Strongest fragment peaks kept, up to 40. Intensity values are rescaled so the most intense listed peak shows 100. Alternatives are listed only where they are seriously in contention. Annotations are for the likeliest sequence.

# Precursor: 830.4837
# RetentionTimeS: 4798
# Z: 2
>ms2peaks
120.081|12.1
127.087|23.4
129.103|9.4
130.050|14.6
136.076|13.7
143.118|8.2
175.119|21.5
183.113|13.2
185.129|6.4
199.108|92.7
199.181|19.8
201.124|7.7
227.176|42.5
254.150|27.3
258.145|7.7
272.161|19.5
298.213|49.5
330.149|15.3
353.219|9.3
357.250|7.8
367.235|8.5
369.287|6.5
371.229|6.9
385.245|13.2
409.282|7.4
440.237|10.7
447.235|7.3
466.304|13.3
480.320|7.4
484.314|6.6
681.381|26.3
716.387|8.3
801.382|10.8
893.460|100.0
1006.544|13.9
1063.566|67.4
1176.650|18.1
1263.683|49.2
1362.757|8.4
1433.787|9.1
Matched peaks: 175.12 y1+; 440.24 y3+; 681.38 y5+; 893.46 y7+; 447.24 y7++; 1006.54 y8+; 1063.57 y9+; 1176.65 y10+; 1263.68 y11+; 1362.76 y12+; 1433.79 y13+; 227.18 b2+; 298.21 b3+; 484.31 b5+; 466.30 b5-H2O+; 199.18 a2+; 183.11 internal-SL-H2O; 185.13 internal-LA; 201.12 internal-SL; 258.15 internal-AVS; 371.23 internal-LAVS
Call: LLAVSLGLPDQIAH(+57.02)R [0.75]

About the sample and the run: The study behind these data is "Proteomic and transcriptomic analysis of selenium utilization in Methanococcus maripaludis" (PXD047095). The sample under study is from Methanococcus maripaludis. The sample: strain: JJ (DSM 2067); genome: CP026606; material: cells; medium: McSe medium. Proteins were digested with trypsin. Acquisition details: instrument Q Exactive, fragmentation HCD.